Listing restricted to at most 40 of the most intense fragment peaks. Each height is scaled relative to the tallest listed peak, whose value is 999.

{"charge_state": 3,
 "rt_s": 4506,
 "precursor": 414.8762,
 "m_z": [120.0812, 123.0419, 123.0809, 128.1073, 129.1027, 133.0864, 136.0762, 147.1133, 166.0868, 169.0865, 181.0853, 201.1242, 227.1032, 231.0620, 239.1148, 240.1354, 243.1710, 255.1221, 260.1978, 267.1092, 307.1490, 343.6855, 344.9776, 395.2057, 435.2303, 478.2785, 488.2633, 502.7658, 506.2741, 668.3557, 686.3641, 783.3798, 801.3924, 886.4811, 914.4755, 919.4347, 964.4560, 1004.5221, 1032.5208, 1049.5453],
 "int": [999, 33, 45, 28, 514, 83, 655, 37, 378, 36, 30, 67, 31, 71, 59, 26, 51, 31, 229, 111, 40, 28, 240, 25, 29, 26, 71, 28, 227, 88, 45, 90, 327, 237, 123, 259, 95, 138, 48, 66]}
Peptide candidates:
- HEKKYDIYF (99%)
Modified residues: none | Monoisotopic mass: 1241.6081 Da | Matched intensity: 59% | From protein: E3 ubiquitin-protein ligase ZNF598 (ZNF598, Q86UK7) | Species: Homo sapiens | Neutral mass: 1241.607 Da
Annotated peaks: 120.0812 [Imm-F]; 136.0762 [Imm-Y]; 166.0868 [y1]; 239.1148 [a2]; 267.1092 [b2]; 343.6855 [b5^2+]; 395.2057 [b3]; 506.2741 [b4-NH3]; 668.3557 [b5-H2O]; 686.3641 [b5]; 783.3798 [b6-H2O]; 801.3924 [b6]; 886.4811 [a7]; 914.4755 [b7]

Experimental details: Derived from Homo sapiens. The sample: material: lung tumor tissue; clinical group: non-small cell lung carcinoma; extract: MHC class I immunoprecipitation (W6/32), eluted peptides. The samples were not digested with a protease. Instrument = orbitrap.